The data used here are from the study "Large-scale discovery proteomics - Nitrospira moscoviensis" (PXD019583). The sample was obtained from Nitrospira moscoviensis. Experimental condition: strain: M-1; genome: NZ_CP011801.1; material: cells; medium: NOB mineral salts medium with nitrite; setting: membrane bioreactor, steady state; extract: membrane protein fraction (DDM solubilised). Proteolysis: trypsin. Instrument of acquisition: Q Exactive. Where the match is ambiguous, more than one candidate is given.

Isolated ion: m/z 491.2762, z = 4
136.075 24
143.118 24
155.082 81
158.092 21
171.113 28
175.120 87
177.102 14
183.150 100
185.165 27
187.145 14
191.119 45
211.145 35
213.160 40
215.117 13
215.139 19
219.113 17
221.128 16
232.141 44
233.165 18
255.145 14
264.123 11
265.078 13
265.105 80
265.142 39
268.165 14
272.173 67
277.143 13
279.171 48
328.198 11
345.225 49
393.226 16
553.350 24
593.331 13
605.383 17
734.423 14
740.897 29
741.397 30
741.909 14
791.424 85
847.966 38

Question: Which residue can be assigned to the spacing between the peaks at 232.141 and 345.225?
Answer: Measured gap 113.084 versus residue mass 113.084: a match to leucine or isoleucine (L/I).

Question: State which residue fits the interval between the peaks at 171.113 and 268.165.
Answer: A difference of 97.052 is observed; it matches proline (P), residue mass 97.053.

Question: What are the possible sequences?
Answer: LGPLTFGRKEEEIFLGR
Certainty: 0.99

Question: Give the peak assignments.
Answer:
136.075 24 none
143.118 24 a2
155.082 81 none
158.092 21 y1-NH3
171.113 28 b2
175.120 87 y1
177.102 14 none
183.150 100 none
185.165 27 none
187.145 14 none
191.119 45 none
211.145 35 none
213.160 40 none
215.117 13 y2-NH3
215.139 19 none
219.113 17 none
221.128 16 none
232.141 44 y2
233.165 18 none
255.145 14 none
264.123 11 none
265.078 13 none
265.105 80 none
265.142 39 none
268.165 14 b3
272.173 67 none
277.143 13 none
279.171 48 none
328.198 11 y3-NH3
345.225 49 y3
393.226 16 none
553.350 24 none
593.331 13 none
605.383 17 y5
734.423 14 y6
740.897 29 y12^2
741.397 30 y12^2 M+1
741.909 14 none
791.424 85 y13^2
847.966 38 y14^2